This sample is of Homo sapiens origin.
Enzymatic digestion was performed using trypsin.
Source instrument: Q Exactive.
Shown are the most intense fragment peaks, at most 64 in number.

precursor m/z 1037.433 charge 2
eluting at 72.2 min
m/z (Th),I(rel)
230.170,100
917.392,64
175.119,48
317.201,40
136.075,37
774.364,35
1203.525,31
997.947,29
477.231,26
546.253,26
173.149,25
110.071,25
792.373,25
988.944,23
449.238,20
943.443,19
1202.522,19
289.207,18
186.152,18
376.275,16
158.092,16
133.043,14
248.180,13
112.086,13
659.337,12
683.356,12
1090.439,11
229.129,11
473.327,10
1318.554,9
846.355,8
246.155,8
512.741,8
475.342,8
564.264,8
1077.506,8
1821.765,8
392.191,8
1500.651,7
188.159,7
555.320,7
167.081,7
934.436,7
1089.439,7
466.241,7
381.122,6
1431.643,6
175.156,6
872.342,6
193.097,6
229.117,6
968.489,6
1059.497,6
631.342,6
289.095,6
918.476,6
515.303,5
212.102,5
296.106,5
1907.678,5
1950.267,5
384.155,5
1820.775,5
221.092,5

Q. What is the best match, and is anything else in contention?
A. [+229.1629]-SC[+57.0215]S[+79.9663]LDLGDAGC[+57.0215]YGYAR
Est. probability: 99%

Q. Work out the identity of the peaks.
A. y1 175.119, y2 246.155, y4 466.241, y7 846.355, y8 917.392, y10 1089.439, y11 1202.522, b1 317.201, b2 477.231, b5 872.342, y1-NH3 158.092, y2-NH3 229.129, y3-NH3 392.191, b3-H3PO4 546.253, b4-H3PO4 659.337, b5-H3PO4 774.364, b8-H3PO4 1059.497, a1 289.207, a2 449.238, internal YG-CO 193.097, internal YG 221.092, internal LD 229.117, internal AGC[+57.0215] 289.095, internal GC[+57.0215]Y 381.122, internal YGY 384.155, immonium R-NH3 112.086, immonium C(cam) 133.043, immonium Y 136.075, cleaved tag 230.170

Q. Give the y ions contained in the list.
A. y1, y2, y4, y7, y8, y10 and y11.

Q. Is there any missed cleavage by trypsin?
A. No missed sites.

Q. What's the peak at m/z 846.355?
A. m/z 846.355 is labelled y7, which refers to the last 7 residues (GCYGYAR), charge 1+.